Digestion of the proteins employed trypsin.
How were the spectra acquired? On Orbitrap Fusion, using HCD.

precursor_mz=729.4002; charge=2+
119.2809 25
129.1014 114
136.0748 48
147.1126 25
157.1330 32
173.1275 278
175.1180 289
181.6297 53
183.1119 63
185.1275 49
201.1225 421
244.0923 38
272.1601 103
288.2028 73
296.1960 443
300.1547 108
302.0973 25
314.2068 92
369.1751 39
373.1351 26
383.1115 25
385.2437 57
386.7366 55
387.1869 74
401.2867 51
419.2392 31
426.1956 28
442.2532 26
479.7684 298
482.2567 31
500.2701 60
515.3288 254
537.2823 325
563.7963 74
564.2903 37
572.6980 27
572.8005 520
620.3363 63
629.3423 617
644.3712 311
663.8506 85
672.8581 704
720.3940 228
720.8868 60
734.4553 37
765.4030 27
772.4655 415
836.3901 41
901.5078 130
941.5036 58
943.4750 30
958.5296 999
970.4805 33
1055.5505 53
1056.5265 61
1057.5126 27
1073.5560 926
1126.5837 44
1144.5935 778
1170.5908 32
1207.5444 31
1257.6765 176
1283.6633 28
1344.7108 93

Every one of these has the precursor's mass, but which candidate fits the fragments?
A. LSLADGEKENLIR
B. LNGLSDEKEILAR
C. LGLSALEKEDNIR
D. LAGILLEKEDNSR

LSLADGEKENLIR, listed as A. b and y ion matches: 25 for A, 4 for B, 6 for C and 5 for D.

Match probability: 0.99
Explained peaks: 175.12 is y1 +R, 288.20 is y2 +I, 401.29 is y3 +L, 515.33 is y4 +N, 644.37 is y5 +E, 772.47 is y6 +K, 386.74 is y6^2, 901.51 is y7 +E, 958.53 is y8 +G, 479.77 is y8^2, 1073.56 is y9 +D, 537.28 is y9^2, 1144.59 is y10 +A, 572.80 is y10^2, 1257.68 is y11 +L, 629.34 is y11^2, 1344.71 is y12 +S, 672.86 is y12^2, 201.12 is b2 +LS, 314.21 is b3 +L, 385.24 is b4 +A, 500.27 is b5 +D, 943.48 is b9, 1057.51 is b10 +N, 1170.59 is b11 +L, 442.25 is y7-18^2, 941.50 is y8-17, 1055.55 is y9-18, 1056.53 is y9-17, 1126.58 is y10-18, 563.80 is y10-18^2, 564.29 is y10-17^2, 620.34 is y11-18^2, 663.85 is y12-18^2, 183.11 is b2-18, 296.20 is b3-18, 482.26 is b5-18, 173.13 is a2, 720.39 is precursor-18^2, 720.89 is precursor-17^2, 157.13 is LA-28 internal, 185.13 is LA internal, 244.09 is EN internal, 272.16 is SLA internal, 300.15 is LAD internal, 302.10 is DGE internal, 369.18 is EKE-18 internal, 373.14 is ADGE internal, 387.19 is EKE internal